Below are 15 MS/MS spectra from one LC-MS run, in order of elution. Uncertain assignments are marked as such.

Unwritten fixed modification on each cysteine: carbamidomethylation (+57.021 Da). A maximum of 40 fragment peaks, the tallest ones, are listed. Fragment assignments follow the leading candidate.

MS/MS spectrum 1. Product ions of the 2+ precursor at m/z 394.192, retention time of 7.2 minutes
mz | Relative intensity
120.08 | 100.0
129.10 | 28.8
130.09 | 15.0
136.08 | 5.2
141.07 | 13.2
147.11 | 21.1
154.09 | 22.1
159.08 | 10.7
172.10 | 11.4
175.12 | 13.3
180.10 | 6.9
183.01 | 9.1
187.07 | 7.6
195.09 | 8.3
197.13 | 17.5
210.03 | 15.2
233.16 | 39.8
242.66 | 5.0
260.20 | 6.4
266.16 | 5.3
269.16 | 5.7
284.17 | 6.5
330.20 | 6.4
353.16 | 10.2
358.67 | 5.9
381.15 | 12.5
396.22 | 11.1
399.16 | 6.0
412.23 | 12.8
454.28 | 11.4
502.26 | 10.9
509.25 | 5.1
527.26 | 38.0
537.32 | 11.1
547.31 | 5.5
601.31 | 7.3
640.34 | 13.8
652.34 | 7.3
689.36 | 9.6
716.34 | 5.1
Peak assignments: 129.10 y1-H2O, 147.11 y1, 130.09 y1-NH3, 454.28 y4, 537.32 y5-CH4SO, 159.08 a2, 187.07 b2, 601.31 y5, 652.34 y6-CH4SO, 260.20 y2, 358.67 y6^2, 716.34 y6
Call: ADM[+15.9949]GHLK (prob. 99%)
Theoretical neutral mass: 786.3694 Da

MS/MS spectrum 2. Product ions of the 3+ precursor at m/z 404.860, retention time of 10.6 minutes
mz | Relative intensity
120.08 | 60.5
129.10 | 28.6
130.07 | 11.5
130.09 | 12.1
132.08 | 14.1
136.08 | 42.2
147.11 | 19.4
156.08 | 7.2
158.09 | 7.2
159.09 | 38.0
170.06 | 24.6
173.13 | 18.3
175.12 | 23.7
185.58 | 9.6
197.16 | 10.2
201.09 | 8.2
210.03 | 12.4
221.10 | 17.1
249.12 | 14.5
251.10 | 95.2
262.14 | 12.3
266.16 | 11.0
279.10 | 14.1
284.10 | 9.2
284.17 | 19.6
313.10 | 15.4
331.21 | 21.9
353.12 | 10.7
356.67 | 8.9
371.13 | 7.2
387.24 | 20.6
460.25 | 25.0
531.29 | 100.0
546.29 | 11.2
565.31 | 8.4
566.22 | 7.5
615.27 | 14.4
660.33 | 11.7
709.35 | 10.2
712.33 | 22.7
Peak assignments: 159.09 imm(W), 129.10 y1-H2O, 712.33 y6, 284.17 y2, 147.11 y1, 615.27 y5, 130.09 y1-NH3, 266.16 y2-H2O, 284.10 b2-NH3, 356.67 y6^2, 371.13 b3-NH3
Call: WNSLPSEN[+0.9840]HK (prob. 85%); alternatively other (prob. 15%)
Theoretical neutral mass: 1211.5571 Da

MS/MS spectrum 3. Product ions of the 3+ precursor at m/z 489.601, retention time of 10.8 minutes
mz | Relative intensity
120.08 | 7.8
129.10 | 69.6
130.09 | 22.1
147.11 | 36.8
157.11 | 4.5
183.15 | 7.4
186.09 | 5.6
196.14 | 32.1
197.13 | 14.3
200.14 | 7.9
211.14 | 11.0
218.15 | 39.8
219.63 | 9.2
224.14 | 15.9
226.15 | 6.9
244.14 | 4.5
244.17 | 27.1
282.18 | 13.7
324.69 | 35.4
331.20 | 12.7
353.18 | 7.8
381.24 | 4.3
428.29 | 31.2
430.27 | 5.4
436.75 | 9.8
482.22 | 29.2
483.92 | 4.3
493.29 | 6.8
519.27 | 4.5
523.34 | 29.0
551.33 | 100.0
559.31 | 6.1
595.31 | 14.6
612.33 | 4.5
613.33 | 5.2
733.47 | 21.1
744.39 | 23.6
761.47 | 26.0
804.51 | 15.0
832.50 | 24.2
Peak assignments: 129.10 y1-H2O, 147.11 y1, 482.22 b4, 244.17 y2, 744.39 y7, 130.09 y1-NH3, 224.14 b2-H2O, 595.31 b5, 331.20 y3, 436.75 y8^2, 353.18 b3, 226.15 y2-H2O, 493.29 y9^2, 559.31 y5, 430.27 y4, 613.33 y11^2, 519.27 b9^2, 483.92 precursor-NH3^3
Call: QIE[-18.0106]ELKGQEVSPK (prob. 50%); alternatively QIEE[-18.0106]LKGQEVSPK (prob. 40%)

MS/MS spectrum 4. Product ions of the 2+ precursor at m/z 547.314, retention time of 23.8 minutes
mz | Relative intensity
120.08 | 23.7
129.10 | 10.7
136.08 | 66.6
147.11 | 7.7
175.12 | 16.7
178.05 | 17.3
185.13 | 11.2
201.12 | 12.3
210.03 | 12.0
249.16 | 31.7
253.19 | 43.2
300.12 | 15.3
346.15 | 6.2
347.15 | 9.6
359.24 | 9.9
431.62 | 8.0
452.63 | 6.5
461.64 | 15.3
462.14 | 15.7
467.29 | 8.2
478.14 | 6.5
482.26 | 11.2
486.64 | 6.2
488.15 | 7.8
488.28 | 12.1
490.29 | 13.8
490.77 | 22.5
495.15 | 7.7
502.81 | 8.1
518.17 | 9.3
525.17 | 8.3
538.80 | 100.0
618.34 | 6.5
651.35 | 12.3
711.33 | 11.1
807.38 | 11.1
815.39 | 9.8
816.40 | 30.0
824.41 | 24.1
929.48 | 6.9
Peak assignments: 136.08 imm(Y), 175.12 y1, 651.35 y5, 488.28 y4, 359.24 y3
Call: LTNLYELAR selected as M+1 (prob. 65%); alternatively other (prob. 35%)

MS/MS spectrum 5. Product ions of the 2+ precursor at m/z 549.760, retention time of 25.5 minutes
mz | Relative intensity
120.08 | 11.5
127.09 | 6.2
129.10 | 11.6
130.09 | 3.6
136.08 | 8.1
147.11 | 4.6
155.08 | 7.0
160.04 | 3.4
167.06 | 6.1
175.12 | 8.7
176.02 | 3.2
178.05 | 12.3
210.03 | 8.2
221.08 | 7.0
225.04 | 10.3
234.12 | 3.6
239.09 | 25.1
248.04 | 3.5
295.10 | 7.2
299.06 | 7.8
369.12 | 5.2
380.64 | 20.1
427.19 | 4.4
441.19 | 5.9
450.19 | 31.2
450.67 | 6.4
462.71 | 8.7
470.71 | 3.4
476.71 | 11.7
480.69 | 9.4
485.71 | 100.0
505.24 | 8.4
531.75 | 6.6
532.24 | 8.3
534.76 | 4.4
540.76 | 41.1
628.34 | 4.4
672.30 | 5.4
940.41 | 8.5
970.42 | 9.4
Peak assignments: nothing assigned
Call: not identified

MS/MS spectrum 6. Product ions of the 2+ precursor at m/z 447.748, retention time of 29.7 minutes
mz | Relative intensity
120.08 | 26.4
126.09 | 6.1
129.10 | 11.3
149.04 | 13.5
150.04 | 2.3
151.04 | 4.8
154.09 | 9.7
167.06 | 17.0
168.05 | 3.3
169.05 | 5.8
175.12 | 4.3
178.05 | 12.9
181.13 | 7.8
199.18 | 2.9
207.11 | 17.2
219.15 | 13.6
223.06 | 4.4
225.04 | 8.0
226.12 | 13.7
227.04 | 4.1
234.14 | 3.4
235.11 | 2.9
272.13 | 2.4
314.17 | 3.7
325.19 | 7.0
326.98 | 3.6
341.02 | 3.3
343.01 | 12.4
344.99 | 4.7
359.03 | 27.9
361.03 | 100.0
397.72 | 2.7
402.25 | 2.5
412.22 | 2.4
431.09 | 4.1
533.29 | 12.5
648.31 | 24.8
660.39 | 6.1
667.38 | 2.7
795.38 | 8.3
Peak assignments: nothing assigned
Call: no reliable match

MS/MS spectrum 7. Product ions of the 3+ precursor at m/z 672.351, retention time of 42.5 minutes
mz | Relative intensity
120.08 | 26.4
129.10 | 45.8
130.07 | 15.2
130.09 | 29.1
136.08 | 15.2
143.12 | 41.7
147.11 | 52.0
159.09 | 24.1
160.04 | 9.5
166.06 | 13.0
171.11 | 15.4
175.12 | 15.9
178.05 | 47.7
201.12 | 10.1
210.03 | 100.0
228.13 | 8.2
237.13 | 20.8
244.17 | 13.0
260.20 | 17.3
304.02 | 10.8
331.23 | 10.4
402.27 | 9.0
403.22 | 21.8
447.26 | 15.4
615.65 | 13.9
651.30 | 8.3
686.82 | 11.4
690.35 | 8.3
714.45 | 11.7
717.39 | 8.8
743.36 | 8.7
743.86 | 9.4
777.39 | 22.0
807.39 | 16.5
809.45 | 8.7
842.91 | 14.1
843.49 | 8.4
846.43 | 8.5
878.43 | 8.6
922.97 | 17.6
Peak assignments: 147.11 y1, 129.10 y1-H2O, 143.12 a2, 130.09 y1-NH3, 120.08 imm(F), 922.97 y17^2, 260.20 y2, 807.39 b15^2, 171.11 b2, 842.91 b16^2, 615.65 y17^3, 714.45 y7, 686.82 b13^2, 331.23 y3, 743.86 b14^2 iso1, 402.27 y4, 743.36 b14^2, 878.43 b17^2, 843.49 y8, 651.30 b12^2, 228.13 b3
Call: AVGPHQFLGDQEAIQAAIK plus a sodium ion in place of a proton (+21.982 Da), site not determined (prob. 90%)

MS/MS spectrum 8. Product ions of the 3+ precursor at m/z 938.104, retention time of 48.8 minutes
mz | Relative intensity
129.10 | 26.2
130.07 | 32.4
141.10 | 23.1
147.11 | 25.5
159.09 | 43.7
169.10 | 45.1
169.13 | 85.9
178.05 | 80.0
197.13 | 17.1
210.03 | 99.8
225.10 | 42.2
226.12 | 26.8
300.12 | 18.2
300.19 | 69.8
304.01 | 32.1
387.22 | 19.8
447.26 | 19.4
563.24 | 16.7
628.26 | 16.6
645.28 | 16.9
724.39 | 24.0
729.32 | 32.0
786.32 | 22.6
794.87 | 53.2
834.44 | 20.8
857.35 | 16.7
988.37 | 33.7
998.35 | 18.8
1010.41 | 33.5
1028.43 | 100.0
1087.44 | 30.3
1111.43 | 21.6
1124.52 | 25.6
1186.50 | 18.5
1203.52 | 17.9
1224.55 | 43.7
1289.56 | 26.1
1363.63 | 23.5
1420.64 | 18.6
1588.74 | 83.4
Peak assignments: 1028.43 b12, 1588.74 y16, 300.19 y3, 794.87 y16^2, 1224.55 b14, 159.09 imm(W), 1010.41 b12-H2O, 226.12 int(PAG), 1363.63 y13, 387.22 y4, 1420.64 y14, 300.12 b3, 628.26 b7
Call: SPDPSGSSAGGQPVPAGPGESPHGWESPAL (prob. 90%)
Theoretical neutral mass: 2811.2736 Da

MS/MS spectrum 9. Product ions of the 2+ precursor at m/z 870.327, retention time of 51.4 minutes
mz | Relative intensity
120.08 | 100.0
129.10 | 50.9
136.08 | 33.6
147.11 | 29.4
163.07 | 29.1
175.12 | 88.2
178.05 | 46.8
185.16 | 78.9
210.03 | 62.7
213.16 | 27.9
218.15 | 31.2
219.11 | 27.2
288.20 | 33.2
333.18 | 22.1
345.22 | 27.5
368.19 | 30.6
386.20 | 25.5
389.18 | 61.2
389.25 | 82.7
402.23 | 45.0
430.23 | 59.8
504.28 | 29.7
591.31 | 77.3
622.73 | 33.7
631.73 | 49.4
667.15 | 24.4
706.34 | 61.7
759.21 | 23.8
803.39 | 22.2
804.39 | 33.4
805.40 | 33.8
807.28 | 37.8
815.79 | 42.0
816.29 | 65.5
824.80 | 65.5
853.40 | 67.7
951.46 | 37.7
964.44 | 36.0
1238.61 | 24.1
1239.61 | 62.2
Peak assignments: 120.08 imm(F), 175.12 y1, 389.25 y3, 591.31 y5, 853.40 y7, 706.34 y6, 964.44 y8-H2O, 288.20 y2, 504.28 y4, 219.11 b2
Call: FAMEPEEFDSDTLR plus an iron(III) ion in place of three protons (+52.911 Da), site not determined (prob. 90%)

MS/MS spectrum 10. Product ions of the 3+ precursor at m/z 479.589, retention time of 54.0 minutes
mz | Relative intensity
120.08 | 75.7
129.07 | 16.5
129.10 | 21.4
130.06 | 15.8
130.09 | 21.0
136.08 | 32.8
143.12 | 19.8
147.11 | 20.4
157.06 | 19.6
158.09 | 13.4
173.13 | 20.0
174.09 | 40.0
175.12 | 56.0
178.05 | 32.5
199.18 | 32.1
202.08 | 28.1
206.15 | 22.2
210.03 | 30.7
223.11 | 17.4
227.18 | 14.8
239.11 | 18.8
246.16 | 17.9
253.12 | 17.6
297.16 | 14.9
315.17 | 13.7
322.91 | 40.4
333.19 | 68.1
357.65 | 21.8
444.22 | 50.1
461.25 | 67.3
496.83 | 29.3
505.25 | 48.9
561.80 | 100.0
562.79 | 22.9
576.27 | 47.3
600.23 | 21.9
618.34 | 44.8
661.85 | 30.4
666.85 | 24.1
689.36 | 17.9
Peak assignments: nothing assigned
Call: unknown

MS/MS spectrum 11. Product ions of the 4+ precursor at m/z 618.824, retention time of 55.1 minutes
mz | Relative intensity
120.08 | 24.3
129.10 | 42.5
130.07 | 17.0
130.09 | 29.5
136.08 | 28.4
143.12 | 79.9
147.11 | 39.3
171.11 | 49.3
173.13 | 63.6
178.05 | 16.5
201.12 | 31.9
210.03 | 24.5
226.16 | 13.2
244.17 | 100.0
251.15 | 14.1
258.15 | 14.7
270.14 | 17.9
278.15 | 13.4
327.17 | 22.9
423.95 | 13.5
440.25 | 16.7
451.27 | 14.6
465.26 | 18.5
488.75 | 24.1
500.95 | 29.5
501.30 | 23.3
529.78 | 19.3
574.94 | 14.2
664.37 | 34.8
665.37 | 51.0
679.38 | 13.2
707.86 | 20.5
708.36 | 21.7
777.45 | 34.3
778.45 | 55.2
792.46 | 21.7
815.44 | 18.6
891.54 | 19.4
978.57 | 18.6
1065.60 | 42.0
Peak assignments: 173.13 a2, 129.10 y1-H2O, 147.11 y1, 201.12 b2, 130.09 y1-NH3, 792.46 b7, 708.36 y12^2 iso1, 707.86 y12^2, 529.78 b9^2, 815.44 y7, 465.26 b8^2, 451.27 b4, 278.15 y2, 679.38 b6
Call: SLLHDILHEPTCQISHLSLMK (prob. 90%)
Theoretical neutral mass: 2471.2665 Da

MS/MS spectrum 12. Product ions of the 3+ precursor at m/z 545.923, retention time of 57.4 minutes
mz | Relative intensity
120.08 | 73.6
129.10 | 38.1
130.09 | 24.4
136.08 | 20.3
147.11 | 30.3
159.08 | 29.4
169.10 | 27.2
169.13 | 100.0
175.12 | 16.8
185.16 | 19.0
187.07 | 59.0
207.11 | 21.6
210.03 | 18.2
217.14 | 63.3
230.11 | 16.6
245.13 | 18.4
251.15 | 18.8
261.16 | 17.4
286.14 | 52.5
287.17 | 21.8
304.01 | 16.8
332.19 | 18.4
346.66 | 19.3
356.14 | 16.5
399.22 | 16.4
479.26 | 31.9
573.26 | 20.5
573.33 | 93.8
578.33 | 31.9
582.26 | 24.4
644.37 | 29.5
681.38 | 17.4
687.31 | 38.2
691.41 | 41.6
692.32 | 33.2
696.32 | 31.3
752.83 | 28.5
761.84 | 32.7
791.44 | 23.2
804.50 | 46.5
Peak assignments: 217.14 a2, 687.31 y11-H2O^2, 129.10 y1-H2O, 761.84 y12^2, 696.32 y11^2, 147.11 y1, 752.83 y12-H2O^2, 582.26 y9^2, 130.09 y1-NH3, 573.26 y9-H2O^2, 245.13 b2
Call: LMLDWAEDNLIHK and a calcium ion in place of two protons (+37.947 Da), position not fixed by the fragments (prob. 40%); alternatively other (prob. 60%)

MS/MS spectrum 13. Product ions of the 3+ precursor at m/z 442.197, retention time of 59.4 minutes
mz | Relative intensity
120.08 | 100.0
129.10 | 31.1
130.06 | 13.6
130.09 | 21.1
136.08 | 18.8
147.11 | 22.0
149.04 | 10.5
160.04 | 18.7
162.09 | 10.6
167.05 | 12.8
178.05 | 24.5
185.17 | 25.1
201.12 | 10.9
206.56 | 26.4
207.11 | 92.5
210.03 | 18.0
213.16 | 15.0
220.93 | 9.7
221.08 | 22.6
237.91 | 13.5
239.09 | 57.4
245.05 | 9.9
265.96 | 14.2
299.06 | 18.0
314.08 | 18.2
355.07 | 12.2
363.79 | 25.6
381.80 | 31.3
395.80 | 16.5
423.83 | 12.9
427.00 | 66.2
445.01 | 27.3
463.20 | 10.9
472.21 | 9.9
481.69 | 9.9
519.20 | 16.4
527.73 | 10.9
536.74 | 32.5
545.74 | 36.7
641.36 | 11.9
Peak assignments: 120.08 imm(F), 207.11 a2, 545.74 y9^2, 536.74 y9-H2O^2, 129.10 y1-H2O, 147.11 y1, 130.09 y1-NH3, 463.20 y8-H2O^2, 472.21 y8^2
Call: SFFDNISSELK with a calcium ion in place of two protons (+37.947 Da) (unlocalised) (prob. 40%); alternatively other (prob. 60%)

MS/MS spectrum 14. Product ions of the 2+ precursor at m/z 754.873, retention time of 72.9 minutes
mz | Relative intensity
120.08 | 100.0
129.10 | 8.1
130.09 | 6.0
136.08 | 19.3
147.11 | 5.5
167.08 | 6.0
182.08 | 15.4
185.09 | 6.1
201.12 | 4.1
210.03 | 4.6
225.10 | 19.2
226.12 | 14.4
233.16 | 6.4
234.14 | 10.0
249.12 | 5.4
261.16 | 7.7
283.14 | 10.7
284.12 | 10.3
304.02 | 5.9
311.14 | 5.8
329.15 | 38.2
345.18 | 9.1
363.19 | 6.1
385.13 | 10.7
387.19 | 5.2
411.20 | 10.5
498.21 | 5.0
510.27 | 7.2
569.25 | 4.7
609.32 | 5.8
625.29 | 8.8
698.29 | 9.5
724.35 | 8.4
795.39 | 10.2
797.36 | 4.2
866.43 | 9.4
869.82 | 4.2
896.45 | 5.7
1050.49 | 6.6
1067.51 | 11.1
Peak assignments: 120.08 imm(F), 329.15 y2, 136.08 imm(Y), 182.08 y1, 226.12 int(PQ), 1067.51 b11, 411.20 int(PQGQ), 625.29 int(PQGQVD), 261.16 int(IF), 510.27 int(PQGQV), 1050.49 b11-NH3, 233.16 int(IF-CO), 311.14 y2-H2O, 387.19 int(DSLA), 201.12 int(SL)
Call: GNPQGQVDSLAIFY (prob. 60%); alternatively other (prob. 40%)

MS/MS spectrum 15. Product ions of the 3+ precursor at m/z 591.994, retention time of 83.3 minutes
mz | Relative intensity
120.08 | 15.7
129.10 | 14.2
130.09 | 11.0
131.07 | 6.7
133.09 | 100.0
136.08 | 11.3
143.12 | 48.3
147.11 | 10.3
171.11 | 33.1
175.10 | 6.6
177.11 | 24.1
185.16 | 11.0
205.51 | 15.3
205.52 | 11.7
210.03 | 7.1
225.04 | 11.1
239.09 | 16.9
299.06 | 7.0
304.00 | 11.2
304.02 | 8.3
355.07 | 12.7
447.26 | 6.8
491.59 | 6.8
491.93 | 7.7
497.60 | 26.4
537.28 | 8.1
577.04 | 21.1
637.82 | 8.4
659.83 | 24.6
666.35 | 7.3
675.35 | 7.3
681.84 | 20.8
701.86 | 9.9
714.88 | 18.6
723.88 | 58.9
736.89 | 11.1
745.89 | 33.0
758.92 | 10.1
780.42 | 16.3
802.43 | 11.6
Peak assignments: 143.12 a2, 171.11 b2, 745.89 y13^2, 497.60 y13^3, 129.10 y1-H2O, 802.43 y14^2, 736.89 y13-H2O^2, 130.09 y1-NH3, 147.11 y1, 447.26 y4
Call: GLLPEELTPLILATQK with a calcium ion in place of two protons (+37.947 Da) (unlocalised) (prob. 40%); alternatively other (prob. 60%)

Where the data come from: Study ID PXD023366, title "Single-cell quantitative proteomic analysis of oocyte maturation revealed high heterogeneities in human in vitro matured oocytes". Origin (species): Homo sapiens. Digestion: trypsin. Mass spectrometer: Q Exactive HF. Fragmentation method: HCD.